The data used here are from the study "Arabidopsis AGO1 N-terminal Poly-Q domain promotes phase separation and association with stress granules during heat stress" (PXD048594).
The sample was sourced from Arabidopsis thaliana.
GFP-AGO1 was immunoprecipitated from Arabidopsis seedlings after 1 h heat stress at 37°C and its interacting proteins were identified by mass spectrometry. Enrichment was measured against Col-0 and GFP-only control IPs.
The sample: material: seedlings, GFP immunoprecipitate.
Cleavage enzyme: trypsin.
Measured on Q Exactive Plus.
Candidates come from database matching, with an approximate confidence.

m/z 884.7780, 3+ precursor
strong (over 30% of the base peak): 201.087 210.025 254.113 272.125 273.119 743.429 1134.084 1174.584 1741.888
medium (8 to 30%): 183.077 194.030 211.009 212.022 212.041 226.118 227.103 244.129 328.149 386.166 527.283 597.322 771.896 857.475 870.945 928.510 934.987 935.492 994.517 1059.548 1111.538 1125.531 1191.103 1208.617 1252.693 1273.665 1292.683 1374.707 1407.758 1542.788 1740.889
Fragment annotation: 743.429 = y6, 857.475 = y7 +N, 928.510 = y8 +A, 1059.548 = y9 +M, 1174.584 = y10 +D, 1374.707 = y12 +TV, 1542.788 = y14 +PA, 771.896 = y14++, 1740.889 = y16 +PT, 870.945 = y16++, 934.987 = y17++ +K, 1134.084 = y21++, 1191.103 = y22++ +N, 201.087 = b2 +(ac)-AS, 272.125 = b3 +A, 386.166 = b4 +N, 183.077 = b2-H2O, 254.113 = b3-H2O, 244.129 = a3, 227.103 = int PE, 273.119 = int SAN, 328.149 = int PET, 527.283 = int PETAK, 597.322 = int PEELK, 935.492 = y17++ iso1, 1741.888 = y16 iso1
ID: (ac)-ASANPETAKPTPATVDMANPEELKK
Probability correct: 99%
PTMs: acetylation on the N-terminus; Calculated mass: 2651.3112 Da; Cleavages seen: 12 of 24; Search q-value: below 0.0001; Protein: Probable calcium-binding protein CML27 (CML27, Q9LE22); Neutral mass: 2651.312 Da; Residues whose order the peaks leave open: A1-S2, P5-A8, P10-T11, P12-A13, T14-V15, P20-K25